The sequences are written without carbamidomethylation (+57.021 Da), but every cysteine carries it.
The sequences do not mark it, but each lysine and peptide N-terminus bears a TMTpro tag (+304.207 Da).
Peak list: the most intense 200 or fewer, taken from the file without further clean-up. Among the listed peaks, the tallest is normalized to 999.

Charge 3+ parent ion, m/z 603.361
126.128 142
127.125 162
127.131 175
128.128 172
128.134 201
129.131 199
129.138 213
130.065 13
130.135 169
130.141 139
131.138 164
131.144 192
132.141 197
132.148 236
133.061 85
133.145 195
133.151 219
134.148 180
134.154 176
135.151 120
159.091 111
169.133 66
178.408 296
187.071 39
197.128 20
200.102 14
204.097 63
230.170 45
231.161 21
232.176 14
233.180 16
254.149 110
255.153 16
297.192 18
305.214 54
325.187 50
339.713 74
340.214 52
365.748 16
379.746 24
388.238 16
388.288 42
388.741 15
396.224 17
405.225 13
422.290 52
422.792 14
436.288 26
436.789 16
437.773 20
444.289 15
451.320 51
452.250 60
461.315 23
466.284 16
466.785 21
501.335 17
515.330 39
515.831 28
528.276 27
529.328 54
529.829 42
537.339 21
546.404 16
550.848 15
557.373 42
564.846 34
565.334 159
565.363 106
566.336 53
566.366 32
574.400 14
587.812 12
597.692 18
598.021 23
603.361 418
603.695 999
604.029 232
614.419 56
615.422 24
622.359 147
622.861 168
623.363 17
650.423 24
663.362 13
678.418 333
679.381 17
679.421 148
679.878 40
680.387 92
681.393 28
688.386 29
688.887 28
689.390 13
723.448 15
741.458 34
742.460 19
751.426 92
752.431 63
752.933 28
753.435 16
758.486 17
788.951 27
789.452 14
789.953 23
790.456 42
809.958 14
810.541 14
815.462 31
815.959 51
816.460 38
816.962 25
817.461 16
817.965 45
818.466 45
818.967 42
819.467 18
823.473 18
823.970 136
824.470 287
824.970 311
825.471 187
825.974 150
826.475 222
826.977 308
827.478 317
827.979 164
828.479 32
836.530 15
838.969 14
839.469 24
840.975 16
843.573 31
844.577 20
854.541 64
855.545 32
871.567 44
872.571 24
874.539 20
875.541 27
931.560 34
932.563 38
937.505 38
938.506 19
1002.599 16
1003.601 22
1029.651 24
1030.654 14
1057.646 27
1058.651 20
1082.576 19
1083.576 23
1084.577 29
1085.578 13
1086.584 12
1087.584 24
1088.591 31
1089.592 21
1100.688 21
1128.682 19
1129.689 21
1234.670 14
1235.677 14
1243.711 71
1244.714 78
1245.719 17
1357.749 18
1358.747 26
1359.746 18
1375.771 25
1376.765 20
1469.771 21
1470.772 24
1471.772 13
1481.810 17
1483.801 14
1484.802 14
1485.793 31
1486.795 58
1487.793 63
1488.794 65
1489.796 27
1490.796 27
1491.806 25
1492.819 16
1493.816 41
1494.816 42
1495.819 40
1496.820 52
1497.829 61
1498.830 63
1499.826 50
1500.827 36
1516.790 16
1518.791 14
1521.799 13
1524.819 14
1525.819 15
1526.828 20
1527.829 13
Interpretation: RLPSLWADNK
Chance of being right: 99%
Not ruled out: none
PTMs: only the fixed ones
Bond coverage: 8 of 9
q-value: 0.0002
Protein's organism: Homo sapiens
Neutral mass: 1807.061 Da
What each peak is:
451.320,y1
565.363,y2
680.387,y3
751.426,y4
937.505,y5
1234.670,y8
461.315,b1
231.161,b1 2+
574.400,b2
758.486,b4
379.746,b4 2+
871.567,b5
436.288,b5 2+
1057.646,b6
529.328,b6 2+
1128.682,b7
564.846,b7 2+
1243.711,b8
622.359,b8 2+
1357.749,b9
679.381,b9 2+
663.362,y3-NH3
557.373,b2-NH3
741.458,b4-NH3
854.541,b5-NH3
546.404,a2
843.573,a5
1029.651,a6
1100.688,a7
603.361,parent 3+
159.091,immonium W
305.214,whole tag
126.128,reporter ion
127.125,reporter ion
127.131,reporter ion
128.128,reporter ion
128.134,reporter ion
129.131,reporter ion
129.138,reporter ion
130.135,reporter ion
130.141,reporter ion
131.138,reporter ion
131.144,reporter ion
132.141,reporter ion
132.148,reporter ion
133.145,reporter ion
133.151,reporter ion
134.148,reporter ion
134.154,reporter ion
135.151,reporter ion
436.789,b5 2+ isotope
529.829,b6 2+ isotope
566.366,y2 isotope
622.861,b8 2+ isotope
623.363,b8 2+ 2nd isotope
681.393,y3 isotope
742.460,b4-NH3 isotope
752.431,y4 isotope
753.435,y4 2nd isotope
844.577,a5 isotope
855.545,b5-NH3 isotope
872.571,b5 isotope
938.506,y5 isotope
1030.654,a6 isotope
1058.651,b6 isotope
1129.689,b7 isotope
1235.677,y8 isotope
1244.714,b8 isotope
1245.719,b8 2nd isotope
1358.747,b9 isotope
1359.746,b9 2nd isotope

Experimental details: Organism(s): Homo sapiens. Sample details: strain: HCT116; material: cell lysate; extract: soluble fraction after 48-58 °C heat gradient; multiplexed treatments: water control, O-acetyl-ADP-ribose, ADP-ribose, nicotinamide, NAD, AMP (1 mM each). The peptides result from digestion with trypsin. For these measurements the instrument was Orbitrap Fusion Lumos and fragmentation was done by HCD.